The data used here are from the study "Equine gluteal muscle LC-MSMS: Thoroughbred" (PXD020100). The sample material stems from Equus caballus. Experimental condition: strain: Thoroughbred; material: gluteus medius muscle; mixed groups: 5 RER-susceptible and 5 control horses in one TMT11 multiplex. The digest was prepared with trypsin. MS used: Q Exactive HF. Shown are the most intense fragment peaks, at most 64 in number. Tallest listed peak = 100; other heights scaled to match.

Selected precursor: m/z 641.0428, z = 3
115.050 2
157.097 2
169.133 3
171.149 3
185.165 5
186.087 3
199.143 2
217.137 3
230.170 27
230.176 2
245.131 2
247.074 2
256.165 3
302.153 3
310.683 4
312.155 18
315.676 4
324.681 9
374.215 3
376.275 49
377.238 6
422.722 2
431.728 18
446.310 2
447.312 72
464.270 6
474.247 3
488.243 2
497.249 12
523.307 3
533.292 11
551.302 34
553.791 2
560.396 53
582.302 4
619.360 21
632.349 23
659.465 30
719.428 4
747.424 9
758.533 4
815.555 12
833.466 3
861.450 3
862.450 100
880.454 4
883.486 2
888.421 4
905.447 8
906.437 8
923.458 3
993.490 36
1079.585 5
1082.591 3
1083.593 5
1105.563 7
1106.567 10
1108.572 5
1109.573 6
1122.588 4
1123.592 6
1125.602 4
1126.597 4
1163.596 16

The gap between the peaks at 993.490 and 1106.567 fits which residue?
The gap is 113.077, which matches leucine or isoleucine (L/I), residue mass 113.084.

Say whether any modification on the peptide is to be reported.
Yes, a TMT 6/10/11-plex tag on the N-terminus and a TMT 6/10/11-plex tag on K14.

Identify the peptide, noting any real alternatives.
* [TMT6plex]-FSSPVDMLGVVLAK[TMT6plex] (very strong, 99%)

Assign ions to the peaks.
mz,ion
376.28,y1
447.31,y2
560.40,y3
659.47,y4
758.53,y5
815.56,y6
377.24,b1
464.27,b2
551.30,b3
747.42,b5
862.45,b6
993.49,b7
1106.57,b8
1163.60,b9
533.29,b3-H2O
523.31,a3
719.43,a5
157.10,internal-GV
171.15,internal-VV-CO
199.14,internal-VV
217.14,internal-ML-CO
245.13,internal-ML
247.07,internal-DM
256.17,internal-GVV
302.15,internal-MLG
312.16,internal-PVD
230.17,tag ion

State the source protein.
Nebulin (NEB, F6U1P4), residues 2596 to 2609.

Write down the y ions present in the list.
y1, y2, y3, y4, y5 and y6.

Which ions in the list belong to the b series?
b1, b2, b3, b5, b6, b7, b8 and b9.